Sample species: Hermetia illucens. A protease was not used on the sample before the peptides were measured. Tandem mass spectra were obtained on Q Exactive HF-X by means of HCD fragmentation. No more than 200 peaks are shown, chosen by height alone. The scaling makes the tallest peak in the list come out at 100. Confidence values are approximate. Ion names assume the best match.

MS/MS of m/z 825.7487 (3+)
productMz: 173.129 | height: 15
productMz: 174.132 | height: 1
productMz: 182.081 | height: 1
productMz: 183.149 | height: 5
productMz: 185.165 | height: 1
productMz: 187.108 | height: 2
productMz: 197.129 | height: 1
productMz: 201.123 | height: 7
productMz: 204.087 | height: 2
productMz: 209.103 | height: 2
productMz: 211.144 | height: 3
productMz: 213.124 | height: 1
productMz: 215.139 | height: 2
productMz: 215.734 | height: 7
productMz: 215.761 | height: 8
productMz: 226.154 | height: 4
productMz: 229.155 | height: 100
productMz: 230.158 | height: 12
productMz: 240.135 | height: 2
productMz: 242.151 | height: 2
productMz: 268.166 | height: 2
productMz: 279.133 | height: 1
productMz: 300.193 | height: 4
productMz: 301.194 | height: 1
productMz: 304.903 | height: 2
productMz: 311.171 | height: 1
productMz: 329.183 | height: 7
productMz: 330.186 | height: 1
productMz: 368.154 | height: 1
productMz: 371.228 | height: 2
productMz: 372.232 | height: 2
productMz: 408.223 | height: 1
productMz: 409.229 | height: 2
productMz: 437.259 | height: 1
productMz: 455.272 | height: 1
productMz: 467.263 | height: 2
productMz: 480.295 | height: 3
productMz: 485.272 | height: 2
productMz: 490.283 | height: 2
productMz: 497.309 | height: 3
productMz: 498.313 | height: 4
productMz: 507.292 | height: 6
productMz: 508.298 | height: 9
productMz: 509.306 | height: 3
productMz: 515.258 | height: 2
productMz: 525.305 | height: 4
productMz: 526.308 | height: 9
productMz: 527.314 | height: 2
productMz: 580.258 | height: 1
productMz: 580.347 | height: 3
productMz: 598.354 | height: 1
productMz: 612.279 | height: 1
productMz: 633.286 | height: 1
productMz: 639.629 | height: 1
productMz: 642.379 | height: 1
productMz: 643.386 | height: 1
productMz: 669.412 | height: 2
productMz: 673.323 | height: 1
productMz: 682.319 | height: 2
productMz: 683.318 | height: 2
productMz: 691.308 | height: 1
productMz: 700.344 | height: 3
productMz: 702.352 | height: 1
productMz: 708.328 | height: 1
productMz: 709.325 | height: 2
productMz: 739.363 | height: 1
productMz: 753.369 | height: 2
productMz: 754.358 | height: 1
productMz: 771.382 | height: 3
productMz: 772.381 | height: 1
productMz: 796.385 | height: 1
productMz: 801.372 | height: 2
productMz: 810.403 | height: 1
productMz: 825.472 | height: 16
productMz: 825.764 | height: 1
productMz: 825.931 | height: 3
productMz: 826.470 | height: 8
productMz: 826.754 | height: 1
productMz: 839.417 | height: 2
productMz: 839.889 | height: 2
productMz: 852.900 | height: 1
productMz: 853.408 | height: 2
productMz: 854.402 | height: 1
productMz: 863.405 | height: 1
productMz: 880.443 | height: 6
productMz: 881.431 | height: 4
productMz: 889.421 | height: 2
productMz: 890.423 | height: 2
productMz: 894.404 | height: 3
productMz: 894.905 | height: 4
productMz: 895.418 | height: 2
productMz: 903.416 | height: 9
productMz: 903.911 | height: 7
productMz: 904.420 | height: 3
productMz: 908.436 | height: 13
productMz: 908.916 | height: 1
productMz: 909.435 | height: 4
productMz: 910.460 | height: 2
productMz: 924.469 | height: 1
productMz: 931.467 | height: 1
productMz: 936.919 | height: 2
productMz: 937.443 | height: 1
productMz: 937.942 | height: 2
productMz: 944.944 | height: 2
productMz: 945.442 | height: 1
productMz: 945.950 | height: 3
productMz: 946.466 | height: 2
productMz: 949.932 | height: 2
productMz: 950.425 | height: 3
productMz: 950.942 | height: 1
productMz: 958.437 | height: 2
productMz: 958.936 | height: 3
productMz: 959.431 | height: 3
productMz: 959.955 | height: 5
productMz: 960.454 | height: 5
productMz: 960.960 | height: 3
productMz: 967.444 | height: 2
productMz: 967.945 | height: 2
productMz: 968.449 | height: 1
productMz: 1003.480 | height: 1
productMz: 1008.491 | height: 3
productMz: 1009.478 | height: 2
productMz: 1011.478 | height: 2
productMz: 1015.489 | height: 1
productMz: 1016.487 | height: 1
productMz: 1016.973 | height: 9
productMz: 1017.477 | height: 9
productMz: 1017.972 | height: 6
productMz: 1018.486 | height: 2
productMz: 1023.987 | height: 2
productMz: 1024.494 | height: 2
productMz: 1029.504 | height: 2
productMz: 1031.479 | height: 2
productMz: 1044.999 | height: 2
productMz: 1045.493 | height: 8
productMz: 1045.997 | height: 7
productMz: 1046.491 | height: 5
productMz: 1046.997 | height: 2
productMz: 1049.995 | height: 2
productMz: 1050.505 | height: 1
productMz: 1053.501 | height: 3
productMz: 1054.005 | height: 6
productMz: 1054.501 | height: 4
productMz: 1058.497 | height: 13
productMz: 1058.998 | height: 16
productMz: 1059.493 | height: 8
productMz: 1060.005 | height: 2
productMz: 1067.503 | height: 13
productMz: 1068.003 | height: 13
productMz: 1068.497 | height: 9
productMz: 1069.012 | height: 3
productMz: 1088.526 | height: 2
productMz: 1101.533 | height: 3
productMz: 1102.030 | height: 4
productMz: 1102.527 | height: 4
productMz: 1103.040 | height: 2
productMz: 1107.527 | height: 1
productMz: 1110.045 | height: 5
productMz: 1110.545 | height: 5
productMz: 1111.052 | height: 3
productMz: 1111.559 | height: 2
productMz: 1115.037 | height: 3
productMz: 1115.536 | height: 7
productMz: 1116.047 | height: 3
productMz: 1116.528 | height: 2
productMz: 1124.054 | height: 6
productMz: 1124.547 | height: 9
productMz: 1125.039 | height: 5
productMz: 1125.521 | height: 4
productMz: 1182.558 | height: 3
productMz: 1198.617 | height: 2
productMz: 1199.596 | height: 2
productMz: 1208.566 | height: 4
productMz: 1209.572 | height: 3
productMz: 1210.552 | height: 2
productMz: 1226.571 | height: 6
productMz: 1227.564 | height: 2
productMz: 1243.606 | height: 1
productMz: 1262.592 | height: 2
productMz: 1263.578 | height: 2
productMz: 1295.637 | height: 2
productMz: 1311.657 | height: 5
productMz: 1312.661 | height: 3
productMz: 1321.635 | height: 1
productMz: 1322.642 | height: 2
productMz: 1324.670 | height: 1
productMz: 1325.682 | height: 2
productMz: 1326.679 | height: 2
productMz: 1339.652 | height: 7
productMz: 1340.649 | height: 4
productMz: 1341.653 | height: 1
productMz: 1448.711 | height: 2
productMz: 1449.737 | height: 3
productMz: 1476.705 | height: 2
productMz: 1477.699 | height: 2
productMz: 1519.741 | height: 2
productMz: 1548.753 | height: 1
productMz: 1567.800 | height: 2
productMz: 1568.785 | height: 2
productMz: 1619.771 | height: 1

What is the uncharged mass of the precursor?
2474.224 Da; that is (m/z − 1.00728) times 3.

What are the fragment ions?
229.155 y2 +PL, 1567.800 y13, 201.123 b2 +SL, 329.183 b3 +Q, 515.258 b4 +W, 700.344 b6 +NA, 771.382 b7 +A, 908.436 b8 +H, 1263.578 b11 +PEE, 903.416 b15²⁺, 959.955 b16²⁺ +I, 1016.973 b17²⁺ +N, 1067.503 b18²⁺ +T, 1124.054 b19²⁺ +L, 211.144 y2-H2O, 1324.670 y11-NH3, 311.171 b3-H2O, 612.279 b5-NH3, 683.318 b6-NH3, 753.369 b7-H2O, 754.358 b7-NH3, 890.423 b8-H2O, 894.404 b15-H2O²⁺, 894.905 b15-NH3²⁺, 1058.497 b18-H2O²⁺, 1115.037 b19-H2O²⁺, 1115.536 b19-NH3²⁺, 173.129 a2, 880.443 a8, 197.129 internal-TL-H2O, 209.103 internal-AH, 215.139 internal-TL, 242.151 internal-LQ, 174.132 a2 13C, 230.158 y2 13C, 330.186 b3 13C, 772.381 b7 13C, 903.911 b15²⁺ 13C, 904.420 b15²⁺ 13C2, 909.435 b8 13C, 960.454 b16²⁺ 13C, 960.960 b16²⁺ 13C2, 1017.477 b17²⁺ 13C, 1017.972 b17²⁺ 13C2, 1058.998 b18-H2O²⁺ 13C, 1059.493 b18-H2O²⁺ 13C2, 1068.003 b18²⁺ 13C, 1068.497 b18²⁺ 13C2, 1116.047 b19-NH3²⁺ 13C, 1124.547 b19²⁺ 13C, 1125.039 b19²⁺ 13C2

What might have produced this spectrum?
1) SLQWNAAHPEEEREQINTLPL	99%

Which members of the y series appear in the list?
y2 and y13.

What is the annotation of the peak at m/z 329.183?
At m/z 329.183 the ion is b3, which denotes the first 3 residues (SLQ), charge 1+.

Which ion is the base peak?
What appears at m/z 229.155 is y2, namely the last 2 residues (PL), charge 1+.

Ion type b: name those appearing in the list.
b2, b3, b4, b6, b7, b8, b11, b15, b16, b17, b18 and b19.